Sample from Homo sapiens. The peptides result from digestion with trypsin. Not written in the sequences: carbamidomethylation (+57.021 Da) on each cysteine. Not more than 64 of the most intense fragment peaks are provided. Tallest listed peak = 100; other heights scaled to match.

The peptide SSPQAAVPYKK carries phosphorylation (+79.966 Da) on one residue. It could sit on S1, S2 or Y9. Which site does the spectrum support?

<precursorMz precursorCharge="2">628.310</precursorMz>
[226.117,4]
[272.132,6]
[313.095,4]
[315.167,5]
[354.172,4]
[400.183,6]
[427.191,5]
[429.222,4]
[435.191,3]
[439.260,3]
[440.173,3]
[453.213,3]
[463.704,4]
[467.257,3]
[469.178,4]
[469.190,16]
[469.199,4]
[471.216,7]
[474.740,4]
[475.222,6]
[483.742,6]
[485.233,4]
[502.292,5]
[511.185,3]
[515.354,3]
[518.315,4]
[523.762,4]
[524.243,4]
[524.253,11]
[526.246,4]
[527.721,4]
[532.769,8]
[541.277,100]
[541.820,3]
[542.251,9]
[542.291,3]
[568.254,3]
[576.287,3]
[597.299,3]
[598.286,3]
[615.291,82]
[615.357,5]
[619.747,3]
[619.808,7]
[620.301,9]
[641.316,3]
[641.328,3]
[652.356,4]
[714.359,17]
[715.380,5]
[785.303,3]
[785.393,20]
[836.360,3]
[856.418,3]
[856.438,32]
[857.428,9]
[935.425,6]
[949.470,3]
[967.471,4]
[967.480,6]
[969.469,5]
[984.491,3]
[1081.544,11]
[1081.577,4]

The site is Y9: SSPQAAVPY[Phospho]KK. The ions y(9)^2+ at 541.277, y(4) at 615.291 and y(7) at 856.438 fit Y9 and not S2. y(9)^2+ at 541.277, y(4) at 615.291 and y(7) at 856.438 will fit Y9 but will not fit S1.

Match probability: 0.99
Interpreted peaks: y(9)^2+ (541.28) | y(4) (615.29) | y(7) (856.44) | y(6) (785.39) | y(5) (714.36) | y(9) (1081.54) | b(6) (542.25) | y(9)-17^2+ (532.77) | b(5) (471.22) | b(4) (400.18) | b(6)-18 (524.24) | int(PQ) (226.12) | y(8)-17 (967.47) | int(VPY[Phospho]K) (568.25) | b(7) (641.33) | y(10)-17^2+ (576.29) | y(8) (984.49) | b(5)-18 (453.21)